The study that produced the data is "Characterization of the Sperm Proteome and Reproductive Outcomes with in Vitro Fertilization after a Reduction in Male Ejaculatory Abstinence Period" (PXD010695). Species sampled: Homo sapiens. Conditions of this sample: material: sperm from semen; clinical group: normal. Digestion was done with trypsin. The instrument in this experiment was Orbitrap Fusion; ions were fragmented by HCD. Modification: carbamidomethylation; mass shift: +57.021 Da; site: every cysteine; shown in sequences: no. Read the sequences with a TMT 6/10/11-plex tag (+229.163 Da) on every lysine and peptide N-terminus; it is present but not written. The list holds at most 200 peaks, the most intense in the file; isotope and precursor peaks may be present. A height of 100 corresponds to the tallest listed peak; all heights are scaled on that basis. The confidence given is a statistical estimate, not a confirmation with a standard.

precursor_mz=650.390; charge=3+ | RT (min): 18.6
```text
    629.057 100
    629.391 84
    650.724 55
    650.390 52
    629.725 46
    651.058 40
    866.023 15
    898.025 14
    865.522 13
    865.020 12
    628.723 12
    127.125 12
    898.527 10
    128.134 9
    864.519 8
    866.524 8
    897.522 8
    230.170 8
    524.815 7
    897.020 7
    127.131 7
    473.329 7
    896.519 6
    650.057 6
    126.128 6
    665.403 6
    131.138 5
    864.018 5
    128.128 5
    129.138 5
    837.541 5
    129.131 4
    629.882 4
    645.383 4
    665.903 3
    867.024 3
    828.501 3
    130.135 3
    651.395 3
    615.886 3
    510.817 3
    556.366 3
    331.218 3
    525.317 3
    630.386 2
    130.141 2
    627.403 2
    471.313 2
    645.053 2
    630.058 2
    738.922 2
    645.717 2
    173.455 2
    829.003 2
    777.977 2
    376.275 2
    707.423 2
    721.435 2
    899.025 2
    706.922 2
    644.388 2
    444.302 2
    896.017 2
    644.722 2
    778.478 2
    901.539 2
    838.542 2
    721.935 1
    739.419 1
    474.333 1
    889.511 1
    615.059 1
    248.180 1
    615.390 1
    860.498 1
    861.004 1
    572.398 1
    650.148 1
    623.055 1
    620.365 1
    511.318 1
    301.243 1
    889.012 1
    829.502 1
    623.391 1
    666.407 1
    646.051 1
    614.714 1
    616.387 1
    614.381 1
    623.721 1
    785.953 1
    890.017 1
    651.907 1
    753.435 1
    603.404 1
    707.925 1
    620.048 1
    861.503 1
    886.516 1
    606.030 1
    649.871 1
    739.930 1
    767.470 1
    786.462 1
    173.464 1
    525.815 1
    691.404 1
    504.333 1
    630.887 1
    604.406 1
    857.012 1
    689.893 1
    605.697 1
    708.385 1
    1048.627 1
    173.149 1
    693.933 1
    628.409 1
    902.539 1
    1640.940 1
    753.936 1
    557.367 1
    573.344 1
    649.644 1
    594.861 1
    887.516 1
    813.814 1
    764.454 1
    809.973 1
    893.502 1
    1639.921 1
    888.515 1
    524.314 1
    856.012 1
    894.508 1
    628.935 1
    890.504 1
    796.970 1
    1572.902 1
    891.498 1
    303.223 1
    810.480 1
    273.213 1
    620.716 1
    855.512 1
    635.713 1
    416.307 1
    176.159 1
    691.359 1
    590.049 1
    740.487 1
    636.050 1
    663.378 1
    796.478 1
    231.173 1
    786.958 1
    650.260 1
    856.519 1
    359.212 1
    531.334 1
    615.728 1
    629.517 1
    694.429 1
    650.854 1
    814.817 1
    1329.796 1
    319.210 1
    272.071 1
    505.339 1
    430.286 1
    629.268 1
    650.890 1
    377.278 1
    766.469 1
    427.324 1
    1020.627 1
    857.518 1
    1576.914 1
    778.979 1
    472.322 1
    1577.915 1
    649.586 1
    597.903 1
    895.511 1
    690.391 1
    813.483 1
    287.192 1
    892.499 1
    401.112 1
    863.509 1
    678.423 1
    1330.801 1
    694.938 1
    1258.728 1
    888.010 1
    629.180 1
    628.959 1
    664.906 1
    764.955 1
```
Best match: TISCKPLAM(+15.99)PK
P(correct): 0.90
Elemental formula: C78[13C]12H156N17[15N]3O22S2
Explained intensity: 70%
Protein: Stabilizer of axonemal microtubules 1 (SAXO1, Q8IYX7)
Protein's organism: Homo sapiens
Precursor neutral mass: 1948.148 Da
Residues whose order the peaks leave open: none
Marked peaks:
tag reporter	126.128
tag reporter	127.125
tag reporter	127.131
tag reporter	128.128
tag reporter	128.134
tag reporter	129.131
tag reporter	129.138
tag reporter	130.135
tag reporter	130.141
tag reporter	131.138
tag ion	230.170
tag ion 13C	231.173
a1	303.223
b1	331.218
y1	376.275
y1 13C	377.278
a2	416.307
b2	444.302
y2	473.329
y2 13C	474.333
b5²⁺	524.815
b5²⁺ 13C	525.317
b5²⁺ 13C2	525.815
b3	531.334
y3-CH4SO	556.366
y3-CH4SO 13C	557.367
b6²⁺	573.344
y3	620.365
y4-CH4SO	627.403
y4-CH4SO 13C	628.409
p-CH4SO³⁺	629.057
p-CH4SO³⁺ 13C	629.391
p-CH4SO³⁺ 13C2	629.725
b7²⁺	629.882
p-CH4SO³⁺ 13C3	630.058
b7²⁺ 13C	630.386
b7²⁺ 13C2	630.887
p-H2O³⁺	644.388
p-H2O³⁺ 13C	644.722
p-H2O³⁺ 13C2	645.053
p-H2O³⁺ 13C3	645.383
p³⁺	650.390
p³⁺ 13C	650.724
p³⁺ 13C2	651.058
p³⁺ 13C3	651.395
b8²⁺	665.403
b8²⁺ 13C	665.903
b8²⁺ 13C2	666.407
b4	691.359
y4	691.404
y9-CH4SO²⁺	721.435
y9-CH4SO²⁺ 13C	721.935
b9²⁺	738.922
b9²⁺ 13C	739.419
y5-CH4SO	740.487
y9²⁺	753.435
y9²⁺ 13C	753.936
y10-CH4SO²⁺	777.977
y10-CH4SO²⁺ 13C	778.478
y10-CH4SO²⁺ 13C2	778.979
y10²⁺	809.973
y10²⁺ 13C	810.480
y6-CH4SO	837.541
y6-CH4SO 13C	838.542
y6	901.539
y6 13C	902.539
a5	1020.627
b5	1048.627
b8	1329.796
b8 13C	1330.801